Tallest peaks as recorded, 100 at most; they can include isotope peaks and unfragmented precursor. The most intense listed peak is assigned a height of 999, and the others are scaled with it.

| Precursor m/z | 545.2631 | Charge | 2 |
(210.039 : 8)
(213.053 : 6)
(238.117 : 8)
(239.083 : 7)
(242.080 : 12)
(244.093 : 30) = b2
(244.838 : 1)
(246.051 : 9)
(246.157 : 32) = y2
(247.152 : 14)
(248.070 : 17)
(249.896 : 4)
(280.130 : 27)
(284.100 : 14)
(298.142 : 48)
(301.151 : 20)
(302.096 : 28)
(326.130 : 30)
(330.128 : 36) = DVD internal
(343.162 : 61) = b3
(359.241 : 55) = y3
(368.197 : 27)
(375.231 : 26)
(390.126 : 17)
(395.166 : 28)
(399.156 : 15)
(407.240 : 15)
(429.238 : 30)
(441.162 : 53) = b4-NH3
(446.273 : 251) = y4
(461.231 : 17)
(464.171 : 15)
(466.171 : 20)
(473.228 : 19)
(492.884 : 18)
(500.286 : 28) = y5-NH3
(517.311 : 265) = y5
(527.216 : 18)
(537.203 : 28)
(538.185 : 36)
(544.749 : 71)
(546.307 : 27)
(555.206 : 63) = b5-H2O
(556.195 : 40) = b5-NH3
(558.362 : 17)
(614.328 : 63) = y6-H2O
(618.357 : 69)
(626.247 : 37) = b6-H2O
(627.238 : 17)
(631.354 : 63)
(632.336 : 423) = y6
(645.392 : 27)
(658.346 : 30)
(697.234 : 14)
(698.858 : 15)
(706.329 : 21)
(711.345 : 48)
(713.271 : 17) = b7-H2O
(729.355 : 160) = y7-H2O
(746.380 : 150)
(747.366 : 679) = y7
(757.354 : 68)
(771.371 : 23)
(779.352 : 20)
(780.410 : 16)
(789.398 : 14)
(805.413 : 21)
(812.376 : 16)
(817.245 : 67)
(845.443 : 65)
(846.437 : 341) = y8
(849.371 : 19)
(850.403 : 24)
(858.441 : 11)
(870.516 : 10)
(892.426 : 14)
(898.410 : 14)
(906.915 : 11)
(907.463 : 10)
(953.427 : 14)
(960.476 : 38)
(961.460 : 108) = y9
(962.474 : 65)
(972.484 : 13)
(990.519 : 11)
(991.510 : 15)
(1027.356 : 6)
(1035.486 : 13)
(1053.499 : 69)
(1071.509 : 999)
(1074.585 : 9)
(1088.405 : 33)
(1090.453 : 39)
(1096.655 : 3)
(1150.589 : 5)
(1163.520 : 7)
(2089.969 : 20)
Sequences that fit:
* QDVDN[Deamidated]ASLAR - firm
Calculated monoisotopic mass: 1088.5098 Da; Matched intensity: 48%; Bonds covered: 8 of 9; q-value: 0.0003; From protein: Vimentin (VIM, P08670); Protein's organism: Homo sapiens; Neutral mass: 1088.512 Da

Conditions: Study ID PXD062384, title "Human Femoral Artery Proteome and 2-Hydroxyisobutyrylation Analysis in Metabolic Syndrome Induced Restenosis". The sample derives from Homo sapiens. The protease used was trypsin. The data come from timsTOF Pro. Note that fragments of known charge are reported as if singly charged.